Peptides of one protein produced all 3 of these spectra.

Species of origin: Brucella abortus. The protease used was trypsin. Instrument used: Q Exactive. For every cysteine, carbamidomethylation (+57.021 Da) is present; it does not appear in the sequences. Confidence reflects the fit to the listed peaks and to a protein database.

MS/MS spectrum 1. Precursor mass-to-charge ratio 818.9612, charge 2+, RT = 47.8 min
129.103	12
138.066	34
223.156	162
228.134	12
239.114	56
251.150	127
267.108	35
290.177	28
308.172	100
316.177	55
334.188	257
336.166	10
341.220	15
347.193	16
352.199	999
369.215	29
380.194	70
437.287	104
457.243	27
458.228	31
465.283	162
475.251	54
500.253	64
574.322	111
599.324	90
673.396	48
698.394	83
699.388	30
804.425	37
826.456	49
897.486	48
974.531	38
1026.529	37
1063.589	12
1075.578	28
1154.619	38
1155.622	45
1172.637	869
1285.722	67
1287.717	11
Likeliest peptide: ITHIPTGIMVVQAEK
Estimated confidence: 0.99
Alternative assignments: nothing close
Annotation:
129.103	12	y1-H2O
138.066	34	unassigned
223.156	162	HI-CO internal
228.134	12	VQ internal
239.114	56	TH internal
251.150	127	HI internal
267.108	35	unassigned
290.177	28	unassigned
308.172	100	unassigned
316.177	55	unassigned
334.188	257	b3-H2O
336.166	10	unassigned
341.220	15	unassigned
347.193	16	y3
352.199	999	b3
369.215	29	IPTG internal
380.194	70	unassigned
437.287	104	a4
457.243	27	y4-H2O
458.228	31	y4-NH3
465.283	162	b4
475.251	54	y4
500.253	64	PTGIM internal
574.322	111	y5
599.324	90	PTGIMV internal
673.396	48	y6
698.394	83	unassigned
699.388	30	unassigned
804.425	37	y7
826.456	49	unassigned
897.486	48	unassigned
974.531	38	y9
1026.529	37	unassigned
1063.589	12	b10
1075.578	28	y10
1154.619	38	y11-H2O
1155.622	45	y11-NH3
1172.637	869	y11
1285.722	67	y12
1287.717	11	unassigned

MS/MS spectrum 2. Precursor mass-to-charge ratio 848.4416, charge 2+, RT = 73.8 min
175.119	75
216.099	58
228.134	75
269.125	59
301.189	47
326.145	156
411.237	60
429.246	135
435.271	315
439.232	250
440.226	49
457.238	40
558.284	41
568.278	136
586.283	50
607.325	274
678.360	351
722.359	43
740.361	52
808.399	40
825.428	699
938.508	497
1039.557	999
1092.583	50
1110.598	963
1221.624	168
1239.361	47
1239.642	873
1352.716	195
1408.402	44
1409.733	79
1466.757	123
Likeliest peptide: AGTGGLEATLFAGDLFR
Estimated confidence: 0.99
Alternative assignments: nothing close
Annotation:
175.119	75	y1
216.099	58	GTG internal
228.134	75	GGL internal
269.125	59	b4-H2O
301.189	47	unassigned
326.145	156	b5-H2O
411.237	60	unassigned
429.246	135	a6
435.271	315	y3
439.232	250	b6-H2O
440.226	49	unassigned
457.238	40	b6
558.284	41	a7
568.278	136	b7-H2O
586.283	50	b7
607.325	274	y5
678.360	351	y6
722.359	43	unassigned
740.361	52	b9-H2O
808.399	40	y7-NH3
825.428	699	y7
938.508	497	y8
1039.557	999	y9
1092.583	50	y10-H2O
1110.598	963	y10
1221.624	168	y11-H2O
1239.361	47	unassigned
1239.642	873	y11
1352.716	195	y12
1408.402	44	unassigned
1409.733	79	y13
1466.757	123	y14

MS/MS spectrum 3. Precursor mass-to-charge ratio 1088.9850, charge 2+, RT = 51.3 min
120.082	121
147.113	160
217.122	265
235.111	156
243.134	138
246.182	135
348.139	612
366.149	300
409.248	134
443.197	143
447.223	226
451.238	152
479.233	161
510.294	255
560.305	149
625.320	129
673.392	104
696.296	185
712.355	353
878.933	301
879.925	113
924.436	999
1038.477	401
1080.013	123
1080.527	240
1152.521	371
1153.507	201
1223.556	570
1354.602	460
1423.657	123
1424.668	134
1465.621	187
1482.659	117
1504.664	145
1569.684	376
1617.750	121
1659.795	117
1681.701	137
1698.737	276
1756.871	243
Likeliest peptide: FSMIESQMANNPDSDTYVK
Estimated confidence: 0.99
Alternative assignments: nothing close
Annotation:
120.082	121	F immonium
147.113	160	y1
217.122	265	unassigned
235.111	156	b2
243.134	138	IE internal
246.182	135	y2
348.139	612	b3-H2O
366.149	300	b3
409.248	134	y3
443.197	143	unassigned
447.223	226	unassigned
451.238	152	a4
479.233	161	b4
510.294	255	y4
560.305	149	unassigned
625.320	129	y5
673.392	104	unassigned
696.296	185	unassigned
712.355	353	y6
878.933	301	unassigned
879.925	113	unassigned
924.436	999	y8
1038.477	401	y9
1080.013	123	unassigned
1080.527	240	unassigned
1152.521	371	y10
1153.507	201	unassigned
1223.556	570	y11
1354.602	460	y12
1423.657	123	unassigned
1424.668	134	unassigned
1465.621	187	b13
1482.659	117	y13
1504.664	145	unassigned
1569.684	376	y14
1617.750	121	unassigned
1659.795	117	unassigned
1681.701	137	y15-NH3
1698.737	276	y15
1756.871	243	unassigned

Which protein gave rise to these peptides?
Peptide chain release factor 1 (prfA, Q57B22).

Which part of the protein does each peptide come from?
FSMIESQMANNPDSDTYVK (16-34), AGTGGLEATLFAGDLFR (118-134), ITHIPTGIMVVQAEK (246-260).

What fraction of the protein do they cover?
A total of 51 of 359 residues (14%).